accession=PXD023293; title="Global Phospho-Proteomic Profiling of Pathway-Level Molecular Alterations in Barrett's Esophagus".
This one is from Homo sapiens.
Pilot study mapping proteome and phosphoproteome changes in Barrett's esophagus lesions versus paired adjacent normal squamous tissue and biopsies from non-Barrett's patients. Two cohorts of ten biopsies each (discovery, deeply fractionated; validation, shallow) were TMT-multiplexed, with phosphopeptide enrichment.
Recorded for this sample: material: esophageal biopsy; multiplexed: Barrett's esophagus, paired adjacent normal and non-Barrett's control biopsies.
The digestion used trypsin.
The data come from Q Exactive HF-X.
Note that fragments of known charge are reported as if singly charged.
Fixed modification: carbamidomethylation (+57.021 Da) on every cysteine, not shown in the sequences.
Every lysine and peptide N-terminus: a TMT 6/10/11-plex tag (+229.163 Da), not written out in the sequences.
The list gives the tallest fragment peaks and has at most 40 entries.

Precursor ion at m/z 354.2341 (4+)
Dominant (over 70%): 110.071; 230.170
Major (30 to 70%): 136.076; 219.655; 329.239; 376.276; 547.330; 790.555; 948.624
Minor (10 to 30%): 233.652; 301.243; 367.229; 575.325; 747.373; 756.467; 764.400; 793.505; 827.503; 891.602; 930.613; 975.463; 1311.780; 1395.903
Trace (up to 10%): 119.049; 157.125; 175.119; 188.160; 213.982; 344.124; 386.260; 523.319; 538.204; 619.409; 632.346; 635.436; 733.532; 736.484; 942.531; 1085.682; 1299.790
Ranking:
  VHGTGKK [confident]
Mods: only the fixed ones; Elemental formula: C55[13C]12H115N14[15N]3O15; Calculated mass: 1412.9072 Da; Mass error: +0.1 ppm; Matched intensity: 58%; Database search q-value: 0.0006; From protein: Vesicular integral-membrane protein VIP36 (LMAN2, Q12907); Protein positions: 120-126; Observed mass: 1412.907 Da; Residues the ladder does not order: none
Matched peaks: H immonium at 110.071; tag ion at 230.170; b2++ at 233.652; a1 at 301.243; b1 at 329.239; y1 at 376.276; b3 at 523.319; y2 at 733.532; y3 at 790.555; y4 at 891.602; y5-H2O at 930.613; y5 at 948.624; y6 at 1085.682